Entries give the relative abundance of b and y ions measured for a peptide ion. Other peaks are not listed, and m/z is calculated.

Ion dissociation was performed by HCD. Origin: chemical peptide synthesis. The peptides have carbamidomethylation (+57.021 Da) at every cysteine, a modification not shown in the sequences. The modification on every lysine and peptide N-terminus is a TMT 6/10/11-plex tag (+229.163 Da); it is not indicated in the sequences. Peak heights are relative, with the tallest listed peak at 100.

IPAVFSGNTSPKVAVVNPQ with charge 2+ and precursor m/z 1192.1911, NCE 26
244.129 10 y2
343.254 41 b1
358.172 6 y3
440.307 1 b2
457.241 1 y4
511.344 3 b3
610.413 11 b4
757.481 5 b5
829.488 4 b12 2+
844.513 4 b6
879.022 13 b13 2+
914.540 16 b14 2+
964.074 41 b15 2+
1013.609 60 b16 2+
1015.577 2 b8
1021.068 16 y18 2+
1070.630 100 b17 2+
1116.625 2 b9
1180.725 9 y9
1203.657 6 b10
1267.757 2 y10
1368.805 2 y11
1773.970 2 y15

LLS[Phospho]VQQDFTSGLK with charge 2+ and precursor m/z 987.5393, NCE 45
343.254 100 b1
376.276 65 y1
456.338 36 b2
489.360 14 y2
546.381 27 y3
633.413 23 y4
734.461 15 y5
881.529 17 y6
996.556 14 y7
1124.615 4 y8

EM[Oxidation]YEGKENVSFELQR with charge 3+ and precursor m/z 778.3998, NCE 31
175.119 10 y1
303.178 1 y2
359.213 5 b1
416.262 8 y3
506.248 1 b2
545.304 1 y4
606.820 1 b6 2+
671.342 3 b7 2+
692.373 2 y5
768.423 13 y11 2+
777.897 5 b9 2+
779.405 100 y6
798.354 2 b4
821.413 3 b10 2+
832.944 2 y12 2+
878.473 2 y7
894.948 2 b11 2+
914.476 5 y13 2+
959.469 12 b12 2+
987.993 3 y14 2+
992.516 5 y8
1016.011 3 b13 2+
1080.040 8 b14 2+
1121.559 3 y9

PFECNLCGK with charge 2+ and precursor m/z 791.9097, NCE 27
376.276 66 y1
433.297 70 y2
474.291 52 b2
593.328 80 y3
603.334 100 b3
706.412 35 y4
763.365 29 b4
820.455 31 y5
877.408 39 b5
980.485 68 y6
990.492 48 b6
1109.528 32 y7
1150.522 19 b7

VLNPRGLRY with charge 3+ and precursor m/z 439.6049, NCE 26
182.081 17 y1
329.239 38 b1
338.182 6 y2
381.224 28 y6 2+
405.263 19 b5 2+
433.774 6 b6 2+
442.323 73 b2
490.316 25 b7 2+
494.788 22 y8 2+
508.288 73 y4
556.366 100 b3

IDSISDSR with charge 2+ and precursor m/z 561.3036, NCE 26
175.119 5 y1
262.151 100 y2
343.254 3 b1
458.281 9 b2
545.313 2 b3
658.397 3 b4
664.326 8 y6
745.429 2 b5
779.353 3 y7
860.456 90 b6
947.488 3 b7

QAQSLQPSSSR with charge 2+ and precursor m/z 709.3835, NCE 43
175.119 68 y1
262.151 14 y2
358.229 100 b1
429.266 45 b2
533.268 68 y5
557.324 54 b3
644.357 83 b4
661.326 20 y6
757.441 51 b5
861.442 33 y8
885.499 68 b6
989.501 14 y9
1060.538 47 y10

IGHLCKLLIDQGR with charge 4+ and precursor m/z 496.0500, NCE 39
175.119 16 y1
232.140 6 y2
269.171 57 b3 2+
325.713 17 b4 2+
343.254 13 b1
360.199 93 y3
389.907 100 b6 3+
400.276 77 b2
405.728 30 b5 2+
427.602 60 b7 3+
465.297 11 b8 3+
475.226 30 y4
502.991 1 b9 3+
527.975 1 y11 3+
537.335 75 b3
541.334 5 b10 3+
584.357 9 b6 2+
586.372 19 y8 2+
588.310 42 y5
640.899 4 b7 2+
650.419 9 b4
666.387 39 y9 2+
697.441 2 b8 2+
701.394 21 y6
722.929 16 y10 2+
814.478 9 y7

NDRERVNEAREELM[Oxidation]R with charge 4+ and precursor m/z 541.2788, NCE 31
175.119 7 y1
459.240 33 b2
460.735 100 y7 2+
568.625 47 y13 3+
576.626 7 b12 3+
621.823 60 b8 2+
663.332 13 b14 3+

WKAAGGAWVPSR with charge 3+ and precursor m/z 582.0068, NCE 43
175.119 100 y1
262.151 5 y2
359.204 66 y3
387.257 24 b2 2+
416.250 26 b1
422.776 16 b3 2+
458.272 23 y4
486.805 12 b5 2+
515.316 67 b6 2+
550.834 70 b7 2+
643.874 18 b8 2+
664.885 8 y11 2+
693.408 3 b9 2+
715.389 6 y6
772.410 6 y7
829.432 22 y8
900.469 14 y9
971.506 18 y10
1029.625 7 b6
1100.662 9 b7
1286.741 2 b8

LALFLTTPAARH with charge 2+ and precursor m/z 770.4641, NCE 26
156.077 11 y1
343.254 43 b1
383.215 3 y3
414.291 34 b2
527.375 44 b3
551.305 28 y5
652.353 17 y6
674.444 27 b4
692.929 100 b11 2+
753.400 34 y7
787.528 27 b5
866.484 21 y8
888.576 10 b6
989.623 11 b7
1013.553 35 y9
1126.637 13 y10
1197.674 25 y11
1384.851 12 b11

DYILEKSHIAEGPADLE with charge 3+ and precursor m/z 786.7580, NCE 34
148.060 11 y1
261.145 10 y2
345.197 12 b1
376.171 1 y3
508.260 10 b2
526.256 2 y10 2+
544.261 5 y5
601.283 5 y6
610.868 19 b6 2+
621.345 11 b3
654.384 45 b7 2+
722.914 100 b8 2+
730.325 1 y7
734.429 6 b4
779.456 45 b9 2+
814.974 28 b10 2+
863.471 5 b5
879.496 26 b11 2+
908.006 21 b12 2+
956.533 2 b13 2+
992.051 2 b14 2+
1049.565 18 b15 2+